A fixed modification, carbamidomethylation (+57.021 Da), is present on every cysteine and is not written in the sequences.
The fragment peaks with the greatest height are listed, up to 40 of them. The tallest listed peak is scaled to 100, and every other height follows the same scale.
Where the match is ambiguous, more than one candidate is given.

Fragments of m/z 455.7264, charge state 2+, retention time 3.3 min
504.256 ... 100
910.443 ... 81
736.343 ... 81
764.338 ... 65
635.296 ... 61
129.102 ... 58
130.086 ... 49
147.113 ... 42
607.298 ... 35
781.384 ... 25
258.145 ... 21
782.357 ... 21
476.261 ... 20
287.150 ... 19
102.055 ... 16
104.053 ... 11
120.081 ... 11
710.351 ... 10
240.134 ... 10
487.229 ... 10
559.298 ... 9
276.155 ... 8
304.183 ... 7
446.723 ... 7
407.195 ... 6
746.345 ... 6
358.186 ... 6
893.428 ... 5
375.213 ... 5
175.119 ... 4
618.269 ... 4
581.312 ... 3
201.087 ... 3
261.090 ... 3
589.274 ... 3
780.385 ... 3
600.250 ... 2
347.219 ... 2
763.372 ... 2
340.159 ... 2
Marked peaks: 147.11 -> y1 | 276.16 -> y2 | 407.20 -> y3 | 763.37 -> y6 | 375.21 -> b3 | 504.26 -> b4 | 635.30 -> b5 | 764.34 -> b6 | 129.10 -> y1-H2O | 130.09 -> y1-NH3 | 258.15 -> y2-H2O | 746.35 -> y6-NH3 | 287.15 -> b2-NH3 | 358.19 -> b3-NH3 | 487.23 -> b4-NH3 | 618.27 -> b5-NH3 | 347.22 -> a3 | 476.26 -> a4 | 607.30 -> a5 | 736.34 -> a6 | 446.72 -> prec-H2O²⁺ | 910.44 -> prec | 201.09 -> int AE | 261.09 -> int EM | 102.06 -> immonium E | 104.05 -> immonium M | 120.08 -> immonium F
Peptide call: FRAEMEK, probability 99%
Modifications: none; Chemical formula: C39H63N11O12S; Matched intensity: 87%; Cleavages seen: 5 of 6; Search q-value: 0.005; Observed mass: 909.438 Da; Residues whose order the peaks leave open: R2-A3

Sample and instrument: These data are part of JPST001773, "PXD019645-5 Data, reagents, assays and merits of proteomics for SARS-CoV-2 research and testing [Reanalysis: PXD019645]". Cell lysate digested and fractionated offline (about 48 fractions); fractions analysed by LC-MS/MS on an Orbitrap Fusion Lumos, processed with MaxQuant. Cleavage enzyme: trypsin. Mass spectrometer used: Orbitrap Fusion Lumos.